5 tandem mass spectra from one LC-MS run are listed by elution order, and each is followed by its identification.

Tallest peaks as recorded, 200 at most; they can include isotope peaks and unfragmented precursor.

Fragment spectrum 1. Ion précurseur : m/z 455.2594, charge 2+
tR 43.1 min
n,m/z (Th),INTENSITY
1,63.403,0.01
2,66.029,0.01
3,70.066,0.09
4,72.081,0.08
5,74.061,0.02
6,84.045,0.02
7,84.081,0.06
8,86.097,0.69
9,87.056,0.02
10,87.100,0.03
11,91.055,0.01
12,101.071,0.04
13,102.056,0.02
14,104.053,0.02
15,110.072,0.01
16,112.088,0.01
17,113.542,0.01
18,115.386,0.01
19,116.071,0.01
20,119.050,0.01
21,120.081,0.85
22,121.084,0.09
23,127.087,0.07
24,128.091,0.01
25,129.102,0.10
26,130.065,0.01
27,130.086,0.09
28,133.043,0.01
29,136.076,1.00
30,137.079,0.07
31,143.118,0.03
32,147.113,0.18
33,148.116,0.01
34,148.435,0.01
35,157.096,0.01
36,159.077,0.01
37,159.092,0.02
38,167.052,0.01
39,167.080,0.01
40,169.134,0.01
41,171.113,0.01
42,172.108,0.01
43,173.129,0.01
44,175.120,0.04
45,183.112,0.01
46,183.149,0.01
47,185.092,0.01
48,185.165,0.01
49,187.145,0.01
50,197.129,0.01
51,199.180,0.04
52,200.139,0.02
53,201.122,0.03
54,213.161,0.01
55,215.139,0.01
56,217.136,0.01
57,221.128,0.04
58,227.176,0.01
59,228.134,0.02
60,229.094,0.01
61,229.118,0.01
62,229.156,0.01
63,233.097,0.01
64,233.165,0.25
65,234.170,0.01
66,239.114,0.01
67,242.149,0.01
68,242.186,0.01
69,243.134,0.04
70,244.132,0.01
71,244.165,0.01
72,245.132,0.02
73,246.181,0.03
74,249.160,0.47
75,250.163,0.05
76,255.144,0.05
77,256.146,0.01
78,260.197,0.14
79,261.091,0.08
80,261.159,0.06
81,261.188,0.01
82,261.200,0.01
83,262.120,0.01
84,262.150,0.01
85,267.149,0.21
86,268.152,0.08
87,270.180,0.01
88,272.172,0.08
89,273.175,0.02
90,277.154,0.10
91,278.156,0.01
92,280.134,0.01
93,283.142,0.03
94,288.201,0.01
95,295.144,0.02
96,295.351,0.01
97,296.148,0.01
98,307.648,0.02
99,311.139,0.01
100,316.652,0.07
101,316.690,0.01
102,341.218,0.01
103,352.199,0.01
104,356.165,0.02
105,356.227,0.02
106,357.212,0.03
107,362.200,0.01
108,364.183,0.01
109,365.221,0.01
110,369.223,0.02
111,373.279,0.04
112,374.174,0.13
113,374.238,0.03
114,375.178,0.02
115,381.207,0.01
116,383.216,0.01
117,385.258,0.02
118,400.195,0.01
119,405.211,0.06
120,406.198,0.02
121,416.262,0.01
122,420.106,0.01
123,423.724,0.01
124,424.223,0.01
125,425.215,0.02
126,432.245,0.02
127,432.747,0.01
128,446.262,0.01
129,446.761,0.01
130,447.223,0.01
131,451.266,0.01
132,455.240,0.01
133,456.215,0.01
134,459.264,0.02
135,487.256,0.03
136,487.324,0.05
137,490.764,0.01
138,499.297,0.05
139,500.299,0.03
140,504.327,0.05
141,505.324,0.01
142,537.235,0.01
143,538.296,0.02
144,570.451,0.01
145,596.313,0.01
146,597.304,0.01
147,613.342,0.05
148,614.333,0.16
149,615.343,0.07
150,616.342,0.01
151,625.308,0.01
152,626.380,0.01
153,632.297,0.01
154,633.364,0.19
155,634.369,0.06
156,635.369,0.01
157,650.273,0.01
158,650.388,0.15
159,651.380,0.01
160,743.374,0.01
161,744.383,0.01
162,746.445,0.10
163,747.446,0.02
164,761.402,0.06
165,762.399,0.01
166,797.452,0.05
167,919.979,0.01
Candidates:
1) YLEMIIK: 0.99
Cleavages seen: 6 of 6 | Protein: Cytochrome P450 (PSYICH_LOCUS8502, A0A9P0CYY6)
Peak identities:
- 147.113: y1
- 260.197: y2
- 373.279: y3
- 504.327: y4
- 633.364: y5
- 746.445: y6
- 277.154: b2
- 406.198: b3
- 537.235: b4
- 129.102: y1-H2O
- 130.086: y1-NH3
- 242.186: y2-H2O
- 249.160: a2
- 199.180: int(II-CO)
- 215.139: int(LE-CO)
- 217.136: int(MI-CO)
- 227.176: int(II)
- 233.097: int(EM-CO)
- 243.134: int(LE)
- 245.132: int(MI)
- 261.091: int(EM)
- 356.165: int(LEM-H2O)
- 374.174: int(LEM)
- 487.256: int(LEMI)
- 84.045: Imm-E-H2O
- 84.081: Imm-K-NH3
- 86.097: Imm-L/I
- 102.056: Imm-E
- 104.053: Imm-M
- 136.076: Imm-Y
- 87.100: Imm-L/I 13C
- 137.079: Imm-Y 13C
- 148.116: y1 13C
- 250.163: a2 13C
- 278.156: b2 13C
- 375.178: int(LEM) 13C
- 634.369: y5 13C
- 635.369: y5 13C2
- 747.446: y6 13C
Further peaks fit a co-eluting peptide: LFYLQVK [z=2] - y2 246.181, b2 261.159, y3 374.238, b3 424.223, y4 487.324, y5 650.388, y6 797.452

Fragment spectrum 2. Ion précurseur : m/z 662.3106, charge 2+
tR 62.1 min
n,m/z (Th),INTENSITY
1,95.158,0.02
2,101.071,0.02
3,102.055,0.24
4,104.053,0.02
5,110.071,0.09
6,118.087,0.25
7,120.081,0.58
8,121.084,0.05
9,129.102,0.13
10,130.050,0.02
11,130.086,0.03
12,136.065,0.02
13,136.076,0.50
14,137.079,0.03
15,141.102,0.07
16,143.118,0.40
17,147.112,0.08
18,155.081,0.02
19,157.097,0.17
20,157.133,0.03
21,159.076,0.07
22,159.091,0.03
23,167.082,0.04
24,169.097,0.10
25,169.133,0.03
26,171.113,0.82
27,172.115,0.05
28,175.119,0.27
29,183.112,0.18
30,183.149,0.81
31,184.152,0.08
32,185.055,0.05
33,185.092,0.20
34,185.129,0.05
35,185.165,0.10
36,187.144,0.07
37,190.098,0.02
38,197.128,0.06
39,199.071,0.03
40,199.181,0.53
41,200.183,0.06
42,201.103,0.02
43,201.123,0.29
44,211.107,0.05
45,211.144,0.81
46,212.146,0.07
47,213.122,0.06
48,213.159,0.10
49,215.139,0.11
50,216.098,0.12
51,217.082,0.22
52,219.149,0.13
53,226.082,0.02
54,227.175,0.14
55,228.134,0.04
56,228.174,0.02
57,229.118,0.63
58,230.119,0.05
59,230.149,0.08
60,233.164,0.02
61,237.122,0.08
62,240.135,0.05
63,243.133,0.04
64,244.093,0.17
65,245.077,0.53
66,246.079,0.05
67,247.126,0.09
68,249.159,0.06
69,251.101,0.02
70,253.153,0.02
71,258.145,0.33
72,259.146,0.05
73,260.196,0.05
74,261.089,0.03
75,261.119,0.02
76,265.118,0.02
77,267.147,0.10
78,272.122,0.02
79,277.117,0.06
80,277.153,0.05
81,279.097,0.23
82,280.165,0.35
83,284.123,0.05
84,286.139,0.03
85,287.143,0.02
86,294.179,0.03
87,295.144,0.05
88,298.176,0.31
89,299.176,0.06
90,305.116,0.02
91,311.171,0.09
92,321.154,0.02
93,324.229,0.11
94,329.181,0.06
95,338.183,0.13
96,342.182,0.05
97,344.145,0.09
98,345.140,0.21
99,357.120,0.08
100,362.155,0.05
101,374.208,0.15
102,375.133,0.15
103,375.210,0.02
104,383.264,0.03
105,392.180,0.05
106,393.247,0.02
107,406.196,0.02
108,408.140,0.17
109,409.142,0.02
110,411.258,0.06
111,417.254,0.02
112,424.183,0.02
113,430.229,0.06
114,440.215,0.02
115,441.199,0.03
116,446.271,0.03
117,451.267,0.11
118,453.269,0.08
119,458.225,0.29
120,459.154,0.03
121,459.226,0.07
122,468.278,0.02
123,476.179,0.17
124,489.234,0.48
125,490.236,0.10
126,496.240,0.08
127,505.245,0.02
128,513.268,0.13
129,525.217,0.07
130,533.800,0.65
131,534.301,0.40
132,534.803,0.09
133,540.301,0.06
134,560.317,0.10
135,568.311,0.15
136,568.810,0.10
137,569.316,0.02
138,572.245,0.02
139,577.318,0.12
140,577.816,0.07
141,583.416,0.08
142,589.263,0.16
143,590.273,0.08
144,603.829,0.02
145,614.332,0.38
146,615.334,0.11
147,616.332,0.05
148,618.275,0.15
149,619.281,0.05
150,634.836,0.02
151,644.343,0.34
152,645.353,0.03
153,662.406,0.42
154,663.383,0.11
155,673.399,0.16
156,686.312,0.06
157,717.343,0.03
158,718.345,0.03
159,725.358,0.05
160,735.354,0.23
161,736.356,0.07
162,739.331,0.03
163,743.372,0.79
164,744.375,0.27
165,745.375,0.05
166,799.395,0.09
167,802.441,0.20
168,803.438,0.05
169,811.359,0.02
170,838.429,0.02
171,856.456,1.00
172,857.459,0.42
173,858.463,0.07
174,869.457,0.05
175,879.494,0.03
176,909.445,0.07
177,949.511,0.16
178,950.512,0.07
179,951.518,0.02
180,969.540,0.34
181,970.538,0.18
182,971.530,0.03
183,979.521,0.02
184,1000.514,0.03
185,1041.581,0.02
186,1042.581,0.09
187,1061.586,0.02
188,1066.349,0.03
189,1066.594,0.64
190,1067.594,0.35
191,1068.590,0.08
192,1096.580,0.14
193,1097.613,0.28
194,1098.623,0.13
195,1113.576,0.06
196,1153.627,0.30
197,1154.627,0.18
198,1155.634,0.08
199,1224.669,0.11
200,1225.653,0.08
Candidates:
1) ITNEMPLYDEV: 0.90
Cleavages seen: 9 of 10 | Protein: Uncharacterized protein (PSYICH_LOCUS5086, A0A9P0CQY9)
Peak identities:
- 118.087: y1
- 247.126: y2
- 362.155: y3
- 525.217: y4
- 735.354: y6
- 215.139: b2
- 329.181: b3
- 458.225: b4
- 589.263: b5
- 686.312: b6
- 799.395: b7
- 229.118: y2-H2O
- 344.145: y3-H2O
- 717.343: y6-H2O
- 197.128: b2-H2O
- 311.171: b3-H2O
- 440.215: b4-H2O
- 441.199: b4-NH3
- 572.245: b5-NH3
- 187.144: a2
- 430.229: a4
- 102.055: Imm-E
- 104.053: Imm-M
- 136.076: Imm-Y
- 137.079: Imm-Y 13C
- 230.119: y2-H2O 13C
- 459.226: b4 13C
- 736.356: y6 13C
Further peaks fit a co-eluting peptide: VASPLIEYLYR [z=2] - b2 171.113, y1 175.119, b3 258.145, y2 338.183, y3 451.267, b5 468.278, y4 614.332, y5 743.372, y6 856.456, y7 969.540, y8 1066.594, y9 1153.627

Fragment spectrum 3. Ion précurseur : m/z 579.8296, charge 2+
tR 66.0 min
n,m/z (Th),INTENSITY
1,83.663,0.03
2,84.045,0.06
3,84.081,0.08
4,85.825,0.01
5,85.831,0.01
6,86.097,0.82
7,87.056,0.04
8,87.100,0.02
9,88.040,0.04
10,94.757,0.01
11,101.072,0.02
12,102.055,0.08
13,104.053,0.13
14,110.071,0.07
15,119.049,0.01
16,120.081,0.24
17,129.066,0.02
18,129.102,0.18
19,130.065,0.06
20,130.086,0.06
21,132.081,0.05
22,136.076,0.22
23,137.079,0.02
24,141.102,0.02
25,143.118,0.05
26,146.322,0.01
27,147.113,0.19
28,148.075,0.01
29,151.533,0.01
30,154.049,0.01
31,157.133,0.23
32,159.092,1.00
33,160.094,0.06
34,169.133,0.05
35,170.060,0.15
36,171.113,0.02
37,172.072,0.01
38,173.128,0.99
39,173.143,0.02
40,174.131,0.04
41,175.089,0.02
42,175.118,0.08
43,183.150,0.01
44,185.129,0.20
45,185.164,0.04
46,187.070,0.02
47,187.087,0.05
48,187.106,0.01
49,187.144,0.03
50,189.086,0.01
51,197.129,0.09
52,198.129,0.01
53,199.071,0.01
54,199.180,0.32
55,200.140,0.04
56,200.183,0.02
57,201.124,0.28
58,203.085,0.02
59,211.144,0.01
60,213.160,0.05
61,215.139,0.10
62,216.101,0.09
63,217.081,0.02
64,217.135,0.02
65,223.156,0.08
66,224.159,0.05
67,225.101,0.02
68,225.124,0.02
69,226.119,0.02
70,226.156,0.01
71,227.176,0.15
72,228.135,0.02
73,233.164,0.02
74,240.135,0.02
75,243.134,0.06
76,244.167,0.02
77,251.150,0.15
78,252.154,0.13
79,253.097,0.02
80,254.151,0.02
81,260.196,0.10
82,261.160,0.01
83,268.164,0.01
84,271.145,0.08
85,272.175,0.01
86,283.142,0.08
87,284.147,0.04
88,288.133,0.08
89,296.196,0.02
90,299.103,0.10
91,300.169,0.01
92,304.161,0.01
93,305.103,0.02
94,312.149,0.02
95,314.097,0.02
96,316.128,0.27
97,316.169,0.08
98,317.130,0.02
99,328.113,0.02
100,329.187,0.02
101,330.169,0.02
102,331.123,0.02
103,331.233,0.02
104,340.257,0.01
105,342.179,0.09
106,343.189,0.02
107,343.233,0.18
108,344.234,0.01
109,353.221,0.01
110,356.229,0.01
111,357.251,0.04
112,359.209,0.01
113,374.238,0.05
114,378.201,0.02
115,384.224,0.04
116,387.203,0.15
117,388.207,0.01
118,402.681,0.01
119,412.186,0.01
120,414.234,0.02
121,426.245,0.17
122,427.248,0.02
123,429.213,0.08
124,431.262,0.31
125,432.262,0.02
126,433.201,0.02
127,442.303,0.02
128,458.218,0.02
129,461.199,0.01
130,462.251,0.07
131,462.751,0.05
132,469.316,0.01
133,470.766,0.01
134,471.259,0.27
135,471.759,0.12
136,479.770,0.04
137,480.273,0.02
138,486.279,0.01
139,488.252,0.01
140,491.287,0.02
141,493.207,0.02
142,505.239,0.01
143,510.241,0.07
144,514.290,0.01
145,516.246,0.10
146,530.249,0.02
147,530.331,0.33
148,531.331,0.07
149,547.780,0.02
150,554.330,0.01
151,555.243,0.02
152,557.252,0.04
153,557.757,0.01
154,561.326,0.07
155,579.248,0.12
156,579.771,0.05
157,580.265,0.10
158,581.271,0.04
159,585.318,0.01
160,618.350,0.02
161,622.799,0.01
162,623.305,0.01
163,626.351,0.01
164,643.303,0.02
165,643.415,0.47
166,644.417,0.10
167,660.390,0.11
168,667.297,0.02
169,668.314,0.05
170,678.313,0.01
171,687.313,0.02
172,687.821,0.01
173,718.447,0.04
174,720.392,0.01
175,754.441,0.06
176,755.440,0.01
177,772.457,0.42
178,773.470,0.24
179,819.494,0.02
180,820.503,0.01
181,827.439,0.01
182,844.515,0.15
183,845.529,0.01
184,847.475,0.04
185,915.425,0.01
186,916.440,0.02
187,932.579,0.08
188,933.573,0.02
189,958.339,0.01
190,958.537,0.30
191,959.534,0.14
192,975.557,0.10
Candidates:
1) SLWEIVGNLK: 0.99
Cleavages seen: 8 of 9 | Protein: 28S ribosomal protein S34, mitochondrial (PSYICH_LOCUS7485, A0A9P0CLR7)
Peak identities:
- 147.113: y1
- 260.196: y2
- 374.238: y3
- 431.262: y4
- 530.331: y5
- 643.415: y6
- 772.457: y7
- 958.537: y8
- 479.770: y8++
- 201.124: b2
- 387.203: b3
- 516.246: b4
- 129.102: y1-H2O
- 130.086: y1-NH3
- 356.229: y3-H2O
- 414.234: y4-NH3
- 754.441: y7-H2O
- 470.766: y8-H2O++
- 471.259: y8-NH3++
- 173.128: a2
- 359.209: a3
- 488.252: a4
- 172.072: int(GN)
- 185.164: int(IV-CO)
- 200.140: int(NL-CO)
- 213.160: int(IV)
- 215.139: int(EI-CO)
- 225.124: int(EI-H2O)
- 228.135: int(NL)
- 243.134: int(EI)
- 272.175: int(LW-CO)
- 288.133: int(WE-CO)
- 300.169: int(LW)
- 316.128: int(WE)
- 384.224: int(IVGN)
- 429.213: int(LWE)
- 84.045: Imm-E-H2O
- 84.081: Imm-K-NH3
- 86.097: Imm-L/I
- 87.056: Imm-N
- 102.055: Imm-E
- 159.092: Imm-W
- 87.100: Imm-L/I 13C
- 160.094: Imm-W 13C
- 174.131: a2 13C
- 317.130: int(WE) 13C
- 388.207: b3 13C
- 432.262: y4 13C
- 471.759: y8-NH3++ 13C
- 480.273: y8++ 13C
- 531.331: y5 13C
- 644.417: y6 13C
- 755.440: y7-H2O 13C
- 959.534: y8 13C
Further peaks fit a co-eluting peptide: ALMALVTEALK [z=2] - b2 185.129, b3 316.169, y3 331.233, y5 561.326, y6 660.390, y8 844.515, y9 975.557

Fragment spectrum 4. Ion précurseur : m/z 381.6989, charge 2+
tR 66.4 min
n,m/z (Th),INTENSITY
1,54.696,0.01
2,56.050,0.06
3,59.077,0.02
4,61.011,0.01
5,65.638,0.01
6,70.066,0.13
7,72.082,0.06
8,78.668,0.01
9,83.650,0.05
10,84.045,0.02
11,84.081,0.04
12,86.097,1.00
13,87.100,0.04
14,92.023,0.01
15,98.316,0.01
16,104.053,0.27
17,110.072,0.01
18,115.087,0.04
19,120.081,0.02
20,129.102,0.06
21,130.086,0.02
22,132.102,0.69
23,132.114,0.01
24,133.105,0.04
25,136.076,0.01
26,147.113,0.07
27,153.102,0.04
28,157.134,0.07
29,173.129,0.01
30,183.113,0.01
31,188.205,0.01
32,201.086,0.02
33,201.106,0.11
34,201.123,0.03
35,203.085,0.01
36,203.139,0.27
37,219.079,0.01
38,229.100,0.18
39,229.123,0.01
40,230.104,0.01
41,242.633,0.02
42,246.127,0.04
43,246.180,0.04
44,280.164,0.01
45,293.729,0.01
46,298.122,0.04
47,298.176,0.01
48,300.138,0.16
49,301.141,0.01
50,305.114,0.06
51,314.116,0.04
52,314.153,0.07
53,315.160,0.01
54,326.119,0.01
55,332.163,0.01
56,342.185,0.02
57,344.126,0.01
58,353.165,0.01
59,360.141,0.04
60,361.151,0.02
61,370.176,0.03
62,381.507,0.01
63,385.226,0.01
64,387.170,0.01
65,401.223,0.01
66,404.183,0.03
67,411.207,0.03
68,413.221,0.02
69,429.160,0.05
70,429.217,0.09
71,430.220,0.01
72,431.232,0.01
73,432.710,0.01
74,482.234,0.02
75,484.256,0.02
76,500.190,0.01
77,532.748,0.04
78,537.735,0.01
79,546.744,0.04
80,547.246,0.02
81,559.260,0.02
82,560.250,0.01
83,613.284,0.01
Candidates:
1) LSMPMAL: 0.95
Cleavages seen: 5 of 6 | Protein: Thymidylate synthase (PSYICH_LOCUS6536, A0A9P0GDT3)
Peak identities:
- 132.102: y1
- 203.139: y2
- 431.232: y4
- 201.123: b2
- 332.163: b3
- 429.217: b4
- 413.221: y4-H2O
- 183.113: b2-H2O
- 314.153: b3-H2O
- 411.207: b4-H2O
- 613.284: b6-H2O
- 173.129: a2
- 401.223: a4
- 201.106: int(MP-CO)
- 203.085: int(MA)
- 219.079: int(SM)
- 229.100: int(MP)
- 300.138: int(PMA)
- 360.141: int(MPM)
- 70.066: Imm-P
- 86.097: Imm-L/I
- 104.053: Imm-M
- 87.100: Imm-L/I 13C
- 133.105: y1 13C
- 230.104: int(MP) 13C
- 301.141: int(PMA) 13C
- 315.160: b3-H2O 13C
- 430.220: b4 13C

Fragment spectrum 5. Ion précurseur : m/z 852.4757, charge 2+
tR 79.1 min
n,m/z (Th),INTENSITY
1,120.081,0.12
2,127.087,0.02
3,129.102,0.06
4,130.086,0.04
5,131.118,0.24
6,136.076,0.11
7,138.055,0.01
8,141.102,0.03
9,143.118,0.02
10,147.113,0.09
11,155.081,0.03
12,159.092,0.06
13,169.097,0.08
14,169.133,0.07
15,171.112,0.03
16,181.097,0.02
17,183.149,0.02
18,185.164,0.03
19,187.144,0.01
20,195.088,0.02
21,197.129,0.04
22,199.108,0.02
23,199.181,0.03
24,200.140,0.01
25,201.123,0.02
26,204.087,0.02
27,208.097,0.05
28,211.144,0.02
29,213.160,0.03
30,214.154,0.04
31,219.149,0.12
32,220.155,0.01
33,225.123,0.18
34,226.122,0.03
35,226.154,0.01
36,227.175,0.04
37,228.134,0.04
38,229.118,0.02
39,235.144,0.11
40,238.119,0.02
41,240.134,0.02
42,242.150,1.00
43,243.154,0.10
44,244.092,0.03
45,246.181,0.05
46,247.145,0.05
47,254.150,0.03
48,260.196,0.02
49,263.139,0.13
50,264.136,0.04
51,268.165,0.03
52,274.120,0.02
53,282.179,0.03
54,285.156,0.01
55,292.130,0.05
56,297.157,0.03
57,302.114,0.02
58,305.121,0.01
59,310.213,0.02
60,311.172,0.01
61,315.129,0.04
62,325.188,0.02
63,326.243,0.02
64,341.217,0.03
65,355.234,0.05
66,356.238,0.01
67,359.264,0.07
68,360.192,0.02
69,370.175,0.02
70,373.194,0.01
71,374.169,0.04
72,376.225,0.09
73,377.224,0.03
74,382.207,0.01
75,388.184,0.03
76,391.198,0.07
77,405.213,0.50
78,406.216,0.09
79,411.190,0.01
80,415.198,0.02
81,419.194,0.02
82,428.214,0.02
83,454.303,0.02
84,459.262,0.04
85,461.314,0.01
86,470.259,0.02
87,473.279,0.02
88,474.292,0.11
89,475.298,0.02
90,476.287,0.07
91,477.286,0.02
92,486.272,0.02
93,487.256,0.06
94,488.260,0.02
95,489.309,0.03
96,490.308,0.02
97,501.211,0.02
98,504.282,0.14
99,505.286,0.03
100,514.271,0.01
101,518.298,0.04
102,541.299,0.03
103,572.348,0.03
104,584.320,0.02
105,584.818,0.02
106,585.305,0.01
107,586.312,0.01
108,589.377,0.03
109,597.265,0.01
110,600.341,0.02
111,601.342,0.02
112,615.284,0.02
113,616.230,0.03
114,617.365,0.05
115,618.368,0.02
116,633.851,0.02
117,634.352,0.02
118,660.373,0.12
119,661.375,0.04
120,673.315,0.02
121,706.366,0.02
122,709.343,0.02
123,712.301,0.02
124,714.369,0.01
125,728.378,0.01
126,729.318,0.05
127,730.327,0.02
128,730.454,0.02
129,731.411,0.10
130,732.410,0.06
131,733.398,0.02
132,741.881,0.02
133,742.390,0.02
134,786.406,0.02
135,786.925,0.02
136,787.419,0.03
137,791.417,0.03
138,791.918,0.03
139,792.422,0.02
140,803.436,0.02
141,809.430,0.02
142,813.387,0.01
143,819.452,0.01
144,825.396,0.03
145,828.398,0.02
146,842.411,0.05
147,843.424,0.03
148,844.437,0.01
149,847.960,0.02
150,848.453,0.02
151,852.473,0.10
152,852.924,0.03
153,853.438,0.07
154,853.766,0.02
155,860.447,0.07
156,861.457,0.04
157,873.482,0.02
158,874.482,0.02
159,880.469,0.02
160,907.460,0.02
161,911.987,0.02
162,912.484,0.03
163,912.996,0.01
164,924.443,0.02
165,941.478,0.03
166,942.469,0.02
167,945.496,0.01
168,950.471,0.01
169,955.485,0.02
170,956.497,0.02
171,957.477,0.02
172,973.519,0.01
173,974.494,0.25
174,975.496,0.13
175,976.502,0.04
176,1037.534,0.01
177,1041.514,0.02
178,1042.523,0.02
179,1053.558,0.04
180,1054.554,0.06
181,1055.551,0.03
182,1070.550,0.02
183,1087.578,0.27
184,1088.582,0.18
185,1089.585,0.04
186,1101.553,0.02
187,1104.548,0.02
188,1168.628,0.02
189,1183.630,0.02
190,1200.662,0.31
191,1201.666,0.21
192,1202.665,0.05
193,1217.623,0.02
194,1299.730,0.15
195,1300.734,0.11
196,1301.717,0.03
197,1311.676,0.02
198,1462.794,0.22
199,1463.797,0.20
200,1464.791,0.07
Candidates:
1) LQYVLLNEAWDLVK: 0.99
Cleavages seen: 12 of 13 | Protein: 3-hydroxyacyl-CoA dehydrogenase (PSYICH_LOCUS10169, A0A9P0D389)
Peak identities:
- 147.113: y1
- 246.181: y2
- 359.264: y3
- 474.292: y4
- 660.373: y5
- 731.411: y6
- 860.447: y7
- 974.494: y8
- 1087.578: y9
- 1200.662: y10
- 1299.730: y11
- 1462.794: y12
- 242.150: b2
- 405.213: b3
- 504.282: b4
- 617.365: b5
- 730.454: b6
- 129.102: y1-H2O
- 130.086: y1-NH3
- 1070.550: y9-NH3
- 1183.630: y10-NH3
- 786.925: y13-H2O++
- 787.419: y13-NH3++
- 225.123: b2-NH3
- 388.184: b3-NH3
- 486.272: b4-H2O
- 487.256: b4-NH3
- 600.341: b5-NH3
- 214.154: a2
- 476.287: a4
- 852.473: p++
- 185.164: int(VL-CO)
- 199.181: int(LL-CO)
- 200.140: int(LN-CO)
- 201.123: int(DL-CO)
- 213.160: int(VL)
- 227.175: int(LL)
- 228.134: int(LN)
- 229.118: int(DL)
- 235.144: int(YV-CO)
- 244.092: int(NE)
- 263.139: int(YV)
- 264.136: int(QY-CO)
- 274.120: int(WD-CO)
- 292.130: int(QY)
- 302.114: int(WD)
- 315.129: int(NEA)
- 326.243: int(VLL)
- 341.217: int(LLN)
- 376.225: int(YVL)
- 391.198: int(QYV)
- 415.198: int(WDL)
- 428.214: int(LNEA)
- 470.259: int(LLNE)
- 489.309: int(YVLL)
- 501.211: int(NEAW)
- 136.076: Imm-Y
- 159.092: Imm-W
- 243.154: b2 13C
- 406.216: b3 13C
- 475.298: y4 13C
- 477.286: a4 13C
- 488.260: b4-NH3 13C
- 505.286: b4 13C
- 601.342: b5-NH3 13C
- 618.368: b5 13C
- 661.375: y5 13C
- 732.410: y6 13C
- 861.457: y7 13C
- 975.496: y8 13C
- 976.502: y8 13C2
- 1088.582: y9 13C
- 1089.585: y9 13C2
- 1201.666: y10 13C
- 1202.665: y10 13C2
- 1300.734: y11 13C
- 1463.797: y12 13C
- 1464.791: y12 13C2

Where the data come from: Source species: Psylliodes chrysocephalus. Sample details: material: whole body, adult females (pool of 4). Proteins were proteolysed with trypsin. Measured on Q Exactive (HCD).